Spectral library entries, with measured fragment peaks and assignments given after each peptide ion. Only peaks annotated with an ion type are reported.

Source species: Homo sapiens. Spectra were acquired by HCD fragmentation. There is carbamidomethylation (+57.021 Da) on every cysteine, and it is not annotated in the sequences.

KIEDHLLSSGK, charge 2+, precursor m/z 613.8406
110.072/8 imm. H
129.102/100 y1-H2O
130.086/12 y1-NH3
147.113/12 y1
186.124/10 y2-H2O
187.107/2 y2-NH3
204.134/23 y2
214.192/3 a2
215.139/3 IE-CO internal
223.156/3 HL-CO internal
224.176/9 b2-H2O
225.160/4 b2-NH3
242.186/6 b2
243.134/2 IE internal
251.151/9 HL internal
253.093/8 DH internal
273.156/3 y3-H2O
291.167/22 y3
312.161/2 b5^2
353.219/7 b3-H2O
358.160/3 IED internal
360.188/5 y4-H2O
364.125/10 EDH-H2O internal
364.235/3 HLL internal
366.178/12 DHL internal
378.198/42 y4
382.136/12 EDH internal
451.264/2 HLLS internal
468.240/3 b4-H2O
469.234/3 b4-NH3
473.272/4 y5-H2O
479.262/5 DHLL internal
484.247/7 y9-H2O^2
486.256/14 b4
491.283/35 y5
495.220/23 IEDH internal
549.794/8 y10^2
595.323/3 a5
604.367/17 y6
604.836/6 precursor-H2O^2
605.325/7 precursor-NH3^2
606.291/5 b5-NH3
623.316/9 b5
708.401/4 a6
718.391/3 b6-H2O
719.376/6 b6-NH3
723.420/4 y7-H2O
736.400/10 b6
741.425/33 y7
831.473/2 b7-H2O
838.441/2 y8-H2O
849.485/8 b7
856.451/15 y8
936.508/3 b8
967.487/13 y9-H2O
985.496/44 y9
1023.553/2 b9
1080.573/5 b10
1098.578/20 y10
Probability correct: 99%

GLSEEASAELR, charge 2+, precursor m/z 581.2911
143.118/71 a2
171.113/38 b2
173.129/3 LS-CO internal
175.119/28 y1
189.087/9 SE-CO internal
199.072/16 SE-H2O internal
201.124/4 LS internal
217.082/48 SE internal
240.135/16 b3-H2O
258.146/21 b3
288.204/41 y2
328.114/5 SEE-H2O internal
346.126/18 SEE internal
369.178/20 b4-H2O
387.194/4 b4
417.162/5 SEEA internal
417.248/19 y3
487.234/5 y9-H2O^2
488.286/38 y4
498.223/15 b5-H2O
569.259/7 b6-H2O
572.288/5 precursor-H2O^2
575.316/79 y5
587.270/5 b6
646.353/100 y6
757.384/27 y7-H2O
775.394/90 y7
886.429/19 y8-H2O
904.438/27 y8
991.477/55 y9
Probability correct: 99%

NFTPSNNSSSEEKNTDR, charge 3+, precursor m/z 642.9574
120.082/20 imm. F
175.121/21 y1
234.126/35 a2
245.094/26 b2-NH3
262.120/36 b2
363.168/8 b3
505.243/9 y4
522.238/29 y14^3
633.338/11 y5
690.807/8 y12^2
691.310/9 y12^2 isotope
734.327/10 y13^2
773.843/9 y14-H2O^2
774.333/10 y14-NH3^2
782.850/100 y14^2
833.376/38 y15^2
1065.485/10 y9
1152.531/19 y10
1266.567/6 y11
Probability correct: 99%

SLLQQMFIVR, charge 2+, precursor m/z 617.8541
120.081/17 imm. F
158.093/4 y1-NH3
173.129/100 a2
175.120/39 y1
183.114/4 b2-H2O
201.125/94 b2
242.151/31 LQ internal
274.188/22 y2
296.197/5 b3-H2O
314.208/8 b3
370.209/5 LQQ internal
387.274/22 y3
534.346/42 y4
665.386/62 y5
776.421/22 y6-NH3
793.441/93 y6
904.470/33 y7-NH3
921.498/79 y7
1034.586/28 y8
Probability correct: 99%

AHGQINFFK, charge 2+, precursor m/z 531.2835
110.072/32 imm. H
120.082/95 imm. F
129.103/40 y1-H2O
130.087/23 y1-NH3
147.114/23 y1
181.109/27 a2
195.089/6 HG internal
209.104/100 b2
228.135/6 IN internal
234.125/2 NF-CO internal
248.115/7 b3-H2O
262.119/5 NF internal
266.125/9 b3
276.172/5 y2-H2O
294.183/22 y2
299.173/5 GQI internal
323.147/4 HGQ internal
375.206/6 INF internal
394.184/6 b4
409.190/4 NFF internal
413.218/3 GQIN internal
436.230/4 HGQI internal
441.253/14 y3
495.763/21 y8^2
507.270/5 b5
538.272/8 y4-NH3
555.295/16 y4
604.285/2 b6-NH3
621.314/11 b6
668.379/12 y5
740.386/3 a7
751.355/2 b7-NH3
768.383/12 b7
779.414/5 y6-NH3
796.432/3 y6
836.434/5 y7-NH3
853.461/70 y7
Probability correct: 99%

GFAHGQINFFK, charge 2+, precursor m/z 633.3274
110.072/57 imm. H
120.082/100 imm. F
129.103/43 y1-H2O
130.087/26 y1-NH3
147.114/35 y1
177.103/39 a2
181.110/17 AH-CO internal
186.088/8 GQ internal
195.090/12 HG internal
205.098/30 b2
209.105/21 AH internal
228.135/7 IN internal
234.125/2 NF-CO internal
262.120/9 NF internal
276.171/3 y2-H2O
294.183/36 y2
299.173/2 GQI internal
323.147/11 HGQ internal
375.206/3 INF internal
385.199/17 a4
409.189/7 NFF internal
413.196/17 b4
436.233/3 HGQI internal
441.255/16 y3
470.218/8 b5
486.740/2 b9^2
487.246/14 y8-NH3^2
495.764/35 y8^2
531.283/6 y9^2
538.271/7 y4-NH3
555.297/24 y4
560.284/9 b10^2
570.281/2 a6
598.276/16 b6
668.385/13 y5
683.368/4 a7
711.363/15 b7
779.415/6 y6-NH3
796.446/2 y6
808.382/3 b8-NH3
825.407/34 b8
836.433/9 y7-NH3
853.462/75 y7
944.479/6 a9
954.471/2 b9-H2O
955.454/3 b9-NH3
972.480/24 b9
990.516/17 y8
1061.566/4 y9
1119.552/4 b10
Probability correct: 99%